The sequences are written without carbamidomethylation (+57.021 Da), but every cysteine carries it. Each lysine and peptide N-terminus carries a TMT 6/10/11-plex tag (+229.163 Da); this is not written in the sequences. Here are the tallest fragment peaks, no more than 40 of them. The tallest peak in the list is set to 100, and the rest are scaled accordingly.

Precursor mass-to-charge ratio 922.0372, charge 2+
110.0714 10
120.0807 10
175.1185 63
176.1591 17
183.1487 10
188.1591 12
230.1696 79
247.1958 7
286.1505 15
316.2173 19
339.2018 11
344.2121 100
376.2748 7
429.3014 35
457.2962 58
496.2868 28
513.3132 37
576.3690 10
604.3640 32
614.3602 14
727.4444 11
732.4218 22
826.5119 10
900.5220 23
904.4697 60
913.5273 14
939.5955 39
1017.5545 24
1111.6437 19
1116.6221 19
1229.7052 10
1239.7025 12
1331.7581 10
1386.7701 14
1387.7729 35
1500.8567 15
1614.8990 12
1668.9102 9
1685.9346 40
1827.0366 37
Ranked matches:
1. NLFQGDIVLTPLQR: high
Theoretical neutral mass: 1842.0566 Da | Cleavages seen: 10 of 13 | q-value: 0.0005 | Taxon: Nematostella vectensis | Neutral mass: 1842.060 Da
Assignments: 344.21 is b(1), 230.17 is intact tag, 175.12 is y(1), 904.47 is b(6), 457.30 is b(2), 939.60 is y(8), 513.31 is y(4), 429.30 is a(2), 604.36 is b(3), 496.29 is y(4)-17, 1017.55 is b(7), 732.42 is b(4), 1116.62 is b(8), 316.22 is a(1), 1111.64 is y(10), 286.15 is y(2)-17, 1386.77 is y(12), 913.53 is prec-17^2+, 614.36 is y(5), 1239.70 is y(11), 727.44 is y(6), 339.20 is internal PLQ, 576.37 is a(3), 120.08 is immonium F, 826.51 is y(7), 1229.71 is b(9)

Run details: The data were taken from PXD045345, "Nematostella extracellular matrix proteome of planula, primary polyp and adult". The biological material was derived from Nematostella vectensis. Recorded for this sample: material: decellularized mesoglea (extracellular matrix). The proteins underwent trypsin digestion. Spectra were acquired on Q Exactive.